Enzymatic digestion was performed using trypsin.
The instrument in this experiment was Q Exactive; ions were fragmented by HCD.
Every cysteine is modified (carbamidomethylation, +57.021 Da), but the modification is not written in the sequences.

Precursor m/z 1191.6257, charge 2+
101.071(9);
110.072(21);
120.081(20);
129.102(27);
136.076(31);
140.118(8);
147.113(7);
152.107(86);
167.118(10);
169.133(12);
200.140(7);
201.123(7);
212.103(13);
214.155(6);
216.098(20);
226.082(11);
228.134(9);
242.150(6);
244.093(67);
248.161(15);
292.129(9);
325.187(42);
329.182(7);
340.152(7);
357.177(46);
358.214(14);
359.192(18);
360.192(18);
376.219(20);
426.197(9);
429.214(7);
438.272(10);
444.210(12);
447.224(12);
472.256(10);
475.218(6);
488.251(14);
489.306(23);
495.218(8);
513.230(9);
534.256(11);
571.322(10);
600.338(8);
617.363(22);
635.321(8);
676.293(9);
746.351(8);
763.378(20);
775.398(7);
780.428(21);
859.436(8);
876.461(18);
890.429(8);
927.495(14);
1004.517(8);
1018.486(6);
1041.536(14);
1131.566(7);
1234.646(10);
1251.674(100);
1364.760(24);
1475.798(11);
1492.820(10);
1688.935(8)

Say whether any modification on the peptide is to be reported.
Yes, report crotonylation on K7.

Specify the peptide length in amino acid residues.
19 residues in total.

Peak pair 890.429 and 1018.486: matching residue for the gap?
A gap of 128.057 fits glutamine (Q), residue mass 128.059.

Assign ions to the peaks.
147.113 is y1, 248.161 is y2, 376.219 is y3, 489.306 is y4, 617.363 is y5, 780.428 is y6, 927.495 is y7, 1041.536 is y8, 1251.674 is y10, 1364.760 is y11, 1492.820 is y12, 1688.935 is y13, 244.093 is b2, 357.177 is b3, 444.210 is b4, 890.429 is b7, 1018.486 is b8, 1131.566 is b9, 129.102 is y1-H2O, 359.192 is y3-NH3, 600.338 is y5-NH3, 1234.646 is y10-NH3, 1475.798 is y12-NH3, 226.082 is b2-H2O, 340.152 is b3-NH3, 426.197 is b4-H2O, 513.230 is b5-H2O, 676.293 is b6-H2O, 216.098 is a2, 329.182 is a3, 200.140 is int LN-CO, 201.123 is int LS, 214.155 is int QL-CO, 228.134 is int LN, 242.150 is int QL, 292.129 is int YQ, 325.187 is int K(+68.03)Q, 360.192 is int YK(+68.03), 429.214 is int SYK(+68.03)-H2O, 438.272 is int K(+68.03)QL, 447.224 is int SYK(+68.03), 472.256 is int PLNF, 488.251 is int YK(+68.03)Q, 534.256 is int SSYK(+68.03), 635.321 is int PLNFY, 763.378 is int PLNFYQ, 101.071 is immonium Q, 120.081 is immonium F, 136.076 is immonium Y

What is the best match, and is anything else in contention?
NELSSYK(+68.03)QLPLNFYQIQTK, near certain, 99%